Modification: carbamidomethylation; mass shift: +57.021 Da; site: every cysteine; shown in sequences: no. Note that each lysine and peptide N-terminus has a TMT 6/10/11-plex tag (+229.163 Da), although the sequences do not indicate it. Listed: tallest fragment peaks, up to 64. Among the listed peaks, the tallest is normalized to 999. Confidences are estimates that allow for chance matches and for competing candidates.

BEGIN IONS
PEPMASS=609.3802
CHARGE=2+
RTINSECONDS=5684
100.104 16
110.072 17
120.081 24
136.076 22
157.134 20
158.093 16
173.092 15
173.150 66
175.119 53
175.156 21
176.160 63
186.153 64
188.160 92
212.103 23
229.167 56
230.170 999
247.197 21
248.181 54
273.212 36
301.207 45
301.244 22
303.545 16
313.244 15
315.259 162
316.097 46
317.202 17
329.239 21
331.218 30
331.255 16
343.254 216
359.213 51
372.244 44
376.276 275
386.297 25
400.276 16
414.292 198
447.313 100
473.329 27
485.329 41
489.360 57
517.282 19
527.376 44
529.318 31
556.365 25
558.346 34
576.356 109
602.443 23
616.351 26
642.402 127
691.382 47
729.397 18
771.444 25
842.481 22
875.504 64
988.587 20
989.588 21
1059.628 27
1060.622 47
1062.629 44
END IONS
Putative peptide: LAIDEAK
Probability correct: 99%
PTMs: only the fixed ones | Formula: C49[13C]8H98N10[15N]2O16 | Precursor error: +2.1 ppm | Explained intensity: 63% | Bond coverage: 6 of 6 | Neutral mass: 1216.746 Da
Annotation: 230.170 cleaved tag, 376.276 y1, 343.254 b1, 414.292 b2, 315.259 a1, 642.402 b4, 576.356 y3, 447.313 y2, 875.504 y6, 691.382 y4, 527.376 b3, 558.346 y3-H2O, 386.297 a2, 771.444 b5, 842.481 b6

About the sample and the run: Taxon: Emiliania huxleyi. Peptides were generated by digestion with trypsin. Measured on Q Exactive HF (HCD).